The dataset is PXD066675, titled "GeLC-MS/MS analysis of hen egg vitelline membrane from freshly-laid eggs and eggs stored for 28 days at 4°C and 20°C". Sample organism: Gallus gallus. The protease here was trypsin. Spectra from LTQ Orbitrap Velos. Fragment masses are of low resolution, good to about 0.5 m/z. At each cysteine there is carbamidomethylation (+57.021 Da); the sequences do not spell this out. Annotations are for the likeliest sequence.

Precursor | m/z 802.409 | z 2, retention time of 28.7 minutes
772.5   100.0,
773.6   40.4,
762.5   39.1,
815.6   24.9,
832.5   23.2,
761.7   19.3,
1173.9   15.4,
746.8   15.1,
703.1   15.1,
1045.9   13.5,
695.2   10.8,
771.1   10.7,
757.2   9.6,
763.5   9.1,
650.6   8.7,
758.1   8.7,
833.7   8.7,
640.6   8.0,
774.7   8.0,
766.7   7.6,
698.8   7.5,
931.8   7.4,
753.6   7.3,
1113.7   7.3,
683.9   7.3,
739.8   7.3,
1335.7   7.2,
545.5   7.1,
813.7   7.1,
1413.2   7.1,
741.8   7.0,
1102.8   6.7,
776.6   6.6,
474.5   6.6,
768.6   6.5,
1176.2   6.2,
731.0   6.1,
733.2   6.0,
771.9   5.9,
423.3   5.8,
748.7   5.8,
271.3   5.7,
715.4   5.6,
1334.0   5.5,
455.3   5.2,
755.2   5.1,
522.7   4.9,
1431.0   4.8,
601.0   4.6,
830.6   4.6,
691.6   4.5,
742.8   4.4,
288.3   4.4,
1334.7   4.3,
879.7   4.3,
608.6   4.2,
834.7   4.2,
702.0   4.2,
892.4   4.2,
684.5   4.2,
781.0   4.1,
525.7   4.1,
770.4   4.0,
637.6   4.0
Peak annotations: 288.3 [y2], 474.5 [y3], 545.5 [y4], 772.5 [y6], 1045.9 [y9], 1173.9 [y10], 1334.0 [y11], 832.5 [b7], 931.8 [b8], 815.6 [b7-NH3], 1113.7 [b10-NH3], 1102.8 [a10], 773.6 [y6 isotope]
Possible sequences:
1. NRCKGTDVQAWIR - high, 99%
Theoretical neutral mass: 1602.8049 Da
Explained intensity: 41%
Bond coverage: 8 of 12
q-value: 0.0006
Protein match: Lysozyme C (LYZ, P00698)
Protein positions: 131-143
Taxon: Gallus gallus
Precursor neutral mass: 1602.803 Da
Residues the ladder does not order: N1-R2, G5-D7, I12-R13